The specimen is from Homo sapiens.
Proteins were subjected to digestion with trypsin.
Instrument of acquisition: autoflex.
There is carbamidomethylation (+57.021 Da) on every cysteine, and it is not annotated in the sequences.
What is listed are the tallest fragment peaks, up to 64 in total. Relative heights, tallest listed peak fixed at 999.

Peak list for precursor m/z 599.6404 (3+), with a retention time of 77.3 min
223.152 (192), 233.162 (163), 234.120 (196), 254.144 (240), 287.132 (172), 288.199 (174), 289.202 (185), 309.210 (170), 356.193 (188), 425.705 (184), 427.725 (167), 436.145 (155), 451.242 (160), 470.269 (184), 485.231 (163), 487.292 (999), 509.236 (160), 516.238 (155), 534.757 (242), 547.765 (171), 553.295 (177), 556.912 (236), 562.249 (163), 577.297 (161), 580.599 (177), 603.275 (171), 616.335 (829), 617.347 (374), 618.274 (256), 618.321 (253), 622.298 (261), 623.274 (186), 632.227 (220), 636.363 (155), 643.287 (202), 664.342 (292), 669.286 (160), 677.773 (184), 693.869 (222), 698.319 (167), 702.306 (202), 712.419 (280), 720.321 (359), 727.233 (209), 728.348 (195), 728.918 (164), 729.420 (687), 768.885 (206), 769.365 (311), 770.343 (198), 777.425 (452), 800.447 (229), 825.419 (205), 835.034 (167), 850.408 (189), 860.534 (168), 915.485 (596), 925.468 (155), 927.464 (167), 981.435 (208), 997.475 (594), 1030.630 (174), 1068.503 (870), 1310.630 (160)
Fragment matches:
mz,ion
288.199,y2+
487.292,y4+
616.335,y5+
729.420,y6+
800.447,y7+
915.485,y8+
768.885,y14++
825.419,y15++
698.319,b6+
769.365,b7+
997.475,b9+
1068.503,b10+
534.757,b10++
1310.630,b12+
470.269,y4-NH3+
233.162,a2+
Candidate: FLNAHDAIDALEAQLR, 0.99
Monoisotopic mass: 1795.9217 Da; Mass error: -12.4 ppm; Intensity explained: 40%; Organism: Homo sapiens; Neutral mass: 1795.899 Da; Residues whose order the peaks leave open: N3-D6, A13-Q14, L15-R16